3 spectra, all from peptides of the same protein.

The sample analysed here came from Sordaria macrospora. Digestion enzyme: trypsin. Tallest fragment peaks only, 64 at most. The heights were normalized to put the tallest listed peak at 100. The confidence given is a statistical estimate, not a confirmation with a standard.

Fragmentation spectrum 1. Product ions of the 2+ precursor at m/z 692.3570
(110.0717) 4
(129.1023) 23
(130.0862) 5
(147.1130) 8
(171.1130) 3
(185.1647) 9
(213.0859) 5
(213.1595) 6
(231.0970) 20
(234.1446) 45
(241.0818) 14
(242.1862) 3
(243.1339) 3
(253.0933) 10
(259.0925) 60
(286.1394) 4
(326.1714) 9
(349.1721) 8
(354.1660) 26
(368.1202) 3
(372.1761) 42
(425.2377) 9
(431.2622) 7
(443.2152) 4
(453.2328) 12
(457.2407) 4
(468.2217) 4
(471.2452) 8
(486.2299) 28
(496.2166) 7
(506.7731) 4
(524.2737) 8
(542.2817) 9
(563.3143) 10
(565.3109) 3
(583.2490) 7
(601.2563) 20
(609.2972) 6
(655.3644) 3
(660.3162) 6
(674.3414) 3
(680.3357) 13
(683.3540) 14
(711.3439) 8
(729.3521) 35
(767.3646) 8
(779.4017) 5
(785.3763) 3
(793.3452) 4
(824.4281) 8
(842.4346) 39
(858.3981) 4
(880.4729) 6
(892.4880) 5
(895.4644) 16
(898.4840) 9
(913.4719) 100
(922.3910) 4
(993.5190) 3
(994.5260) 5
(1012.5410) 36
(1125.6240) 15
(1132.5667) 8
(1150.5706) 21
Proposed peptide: EELVALKDHDSK - very strong
Peak assignments:
immonium H 110.0717
y1-H2O 129.1023
y1-NH3 130.0862
y1 147.1130
int VA 171.1130
int LV-CO 185.1647
int LV 213.1595
a2 231.0970
y2 234.1446
b2-H2O 241.0818
int LK 242.1862
int EL 243.1339
int DH 253.0933
b2 259.0925
y3 349.1721
b3-H2O 354.1660
int DHD 368.1202
b3 372.1761
b4-H2O 453.2328
y8 2+ 457.2407
y4-H2O 468.2217
b4 471.2452
y4 486.2299
int KDHD 496.2166
y9 2+ 506.7731
b5-H2O 524.2737
b5 542.2817
y10 2+ 563.3143
y5-H2O 583.2490
y5 601.2563
b6 655.3644
p-H2O 2+ 683.3540
y6-H2O 711.3439
y6 729.3521
y7-H2O 824.4281
y7 842.4346
b8-H2O 880.4729
y8-H2O 895.4644
b8 898.4840
y8 913.4719
y9-H2O 994.5260
y9 1012.5410
y10 1125.6240
b10-H2O 1132.5667
b10 1150.5706

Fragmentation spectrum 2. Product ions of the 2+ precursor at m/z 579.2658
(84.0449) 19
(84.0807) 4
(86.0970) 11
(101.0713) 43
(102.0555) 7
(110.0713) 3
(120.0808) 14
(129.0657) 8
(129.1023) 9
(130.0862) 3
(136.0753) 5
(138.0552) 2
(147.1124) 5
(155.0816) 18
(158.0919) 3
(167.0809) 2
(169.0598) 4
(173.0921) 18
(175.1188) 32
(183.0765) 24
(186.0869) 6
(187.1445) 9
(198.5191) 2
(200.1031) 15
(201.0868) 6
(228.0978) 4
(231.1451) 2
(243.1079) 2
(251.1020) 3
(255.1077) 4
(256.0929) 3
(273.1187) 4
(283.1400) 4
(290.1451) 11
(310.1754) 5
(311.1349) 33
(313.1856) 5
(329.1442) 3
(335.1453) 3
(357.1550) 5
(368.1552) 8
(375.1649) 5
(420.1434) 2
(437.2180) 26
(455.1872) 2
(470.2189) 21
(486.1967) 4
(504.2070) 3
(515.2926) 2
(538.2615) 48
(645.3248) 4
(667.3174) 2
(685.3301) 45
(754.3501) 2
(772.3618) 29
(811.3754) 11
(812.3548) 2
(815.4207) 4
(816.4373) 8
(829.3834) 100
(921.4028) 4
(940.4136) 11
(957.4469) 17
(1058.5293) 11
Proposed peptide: EAQGSFTFDR - very strong
Peak assignments:
immonium E-H2O 84.0449
immonium Q 101.0713
a1 102.0555
immonium F 120.0808
y1-NH3 158.0919
a2 173.0921
y1 175.1188
b2-H2O 183.0765
int QG 186.0869
int AQ 200.1031
b2 201.0868
y2-NH3 273.1187
y2 290.1451
b3-H2O 311.1349
b3 329.1442
b4-H2O 368.1552
y3 437.2180
b5-H2O 455.1872
y8-H2O 2+ 470.2189
y4 538.2615
y5-H2O 667.3174
y5 685.3301
y6-H2O 754.3501
y6 772.3618
y7-H2O 811.3754
y7-NH3 812.3548
y7 829.3834
y8-NH3 940.4136
y8 957.4469

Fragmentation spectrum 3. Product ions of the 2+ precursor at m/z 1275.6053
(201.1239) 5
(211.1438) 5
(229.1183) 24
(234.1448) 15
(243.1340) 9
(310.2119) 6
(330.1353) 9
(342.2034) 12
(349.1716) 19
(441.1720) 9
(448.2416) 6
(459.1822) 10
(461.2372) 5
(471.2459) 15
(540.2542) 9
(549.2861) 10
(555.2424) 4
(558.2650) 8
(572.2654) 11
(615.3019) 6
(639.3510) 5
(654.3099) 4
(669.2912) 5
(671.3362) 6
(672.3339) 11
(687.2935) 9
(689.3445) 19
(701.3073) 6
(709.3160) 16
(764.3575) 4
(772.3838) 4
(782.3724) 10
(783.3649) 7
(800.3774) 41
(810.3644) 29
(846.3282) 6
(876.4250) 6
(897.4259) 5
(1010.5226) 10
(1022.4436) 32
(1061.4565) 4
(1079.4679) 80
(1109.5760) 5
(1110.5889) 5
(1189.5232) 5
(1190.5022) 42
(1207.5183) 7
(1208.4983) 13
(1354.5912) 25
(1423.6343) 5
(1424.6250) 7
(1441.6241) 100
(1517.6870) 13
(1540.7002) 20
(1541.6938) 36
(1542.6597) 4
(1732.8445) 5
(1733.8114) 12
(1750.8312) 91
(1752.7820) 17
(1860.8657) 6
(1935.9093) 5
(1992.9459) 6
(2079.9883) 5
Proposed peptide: VEIESGGQPIVSFQGPDTC[+57.0215]TVDSK - very strong
Peak assignments:
a2 201.1239
int PI 211.1438
b2 229.1183
y2 234.1448
int EI 243.1340
int PIV 310.2119
b3 342.2034
y3 349.1716
y4 448.2416
b4 471.2459
y5 549.2861
b6 615.3019
b7-H2O 654.3099
y12-NH3 2+ 669.2912
y6 709.3160
a8 772.3838
b8-H2O 782.3724
b8-NH3 783.3649
b8 800.3774
y7 810.3644
b9 897.4259
b10 1010.5226
y9 1022.4436
y10-H2O 1061.4565
y10 1079.4679
b11 1109.5760
b11 13C 1110.5889
y11-H2O 1189.5232
y11-NH3 1190.5022
y11 1207.5183
y12 1354.5912
y13-H2O 1423.6343
y13 1441.6241
y14 1540.7002
y14 13C 1541.6938
y16-H2O 1732.8445
y16-NH3 1733.8114
y16 1750.8312
y17-H2O 1860.8657
y18 1935.9093
y19 1992.9459
y20 2079.9883

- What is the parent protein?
  Kinesin-like protein (SMACR_04781, A0A8S9A8R2).

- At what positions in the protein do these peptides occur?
  VEIESGGQPIVSFQGPDTCTVDSK (17-40), EAQGSFTFDR (41-50), EELVALKDHDSK (467-478).

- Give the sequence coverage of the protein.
  Coverage = 46/926 residues = 5%.